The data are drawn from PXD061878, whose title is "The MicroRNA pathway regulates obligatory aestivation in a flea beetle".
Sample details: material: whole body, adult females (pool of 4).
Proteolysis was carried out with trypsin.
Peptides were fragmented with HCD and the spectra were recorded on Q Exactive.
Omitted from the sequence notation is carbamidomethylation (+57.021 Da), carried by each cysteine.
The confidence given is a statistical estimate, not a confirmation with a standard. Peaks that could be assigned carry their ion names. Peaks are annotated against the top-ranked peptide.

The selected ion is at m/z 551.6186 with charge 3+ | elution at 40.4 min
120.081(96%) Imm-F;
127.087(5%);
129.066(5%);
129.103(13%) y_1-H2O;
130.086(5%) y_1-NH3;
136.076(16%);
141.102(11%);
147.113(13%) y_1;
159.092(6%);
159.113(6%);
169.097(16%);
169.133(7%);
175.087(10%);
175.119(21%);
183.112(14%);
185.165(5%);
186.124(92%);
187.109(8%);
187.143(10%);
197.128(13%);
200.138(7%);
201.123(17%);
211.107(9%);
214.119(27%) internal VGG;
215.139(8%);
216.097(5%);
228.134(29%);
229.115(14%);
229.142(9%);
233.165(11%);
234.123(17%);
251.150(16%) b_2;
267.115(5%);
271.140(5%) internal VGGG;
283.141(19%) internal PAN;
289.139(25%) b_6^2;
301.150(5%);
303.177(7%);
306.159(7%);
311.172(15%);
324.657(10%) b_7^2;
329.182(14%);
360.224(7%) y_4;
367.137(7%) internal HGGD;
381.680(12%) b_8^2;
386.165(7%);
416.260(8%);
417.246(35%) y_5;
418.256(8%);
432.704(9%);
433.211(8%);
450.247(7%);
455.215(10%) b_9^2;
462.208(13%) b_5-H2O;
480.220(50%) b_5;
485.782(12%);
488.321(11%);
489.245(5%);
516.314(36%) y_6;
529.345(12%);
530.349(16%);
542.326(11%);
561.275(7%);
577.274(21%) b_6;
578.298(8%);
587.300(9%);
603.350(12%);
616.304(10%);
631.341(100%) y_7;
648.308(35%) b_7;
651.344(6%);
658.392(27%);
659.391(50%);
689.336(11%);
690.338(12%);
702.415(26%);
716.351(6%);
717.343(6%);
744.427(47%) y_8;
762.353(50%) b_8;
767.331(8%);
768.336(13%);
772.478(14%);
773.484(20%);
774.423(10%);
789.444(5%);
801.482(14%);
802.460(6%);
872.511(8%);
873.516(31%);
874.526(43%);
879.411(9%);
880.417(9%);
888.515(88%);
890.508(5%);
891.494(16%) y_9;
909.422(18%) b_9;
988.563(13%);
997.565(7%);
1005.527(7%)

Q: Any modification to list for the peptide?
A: No, none to report.

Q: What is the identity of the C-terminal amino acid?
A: That is lysine (K).

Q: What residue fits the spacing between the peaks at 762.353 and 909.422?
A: The gap equals 147.069 and corresponds to phenylalanine (F), which has a residue mass of 147.068.

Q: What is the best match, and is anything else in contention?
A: LHGGDPANFLDVGGGVK
Reliability: confident
Likely also present: LNTIEILQR (2+), giving y_1 (175.119), b_2 (228.134), y_2 (303.177), b_3 (329.182), y_3 (416.260), y_4 (529.345), y_5 (658.392)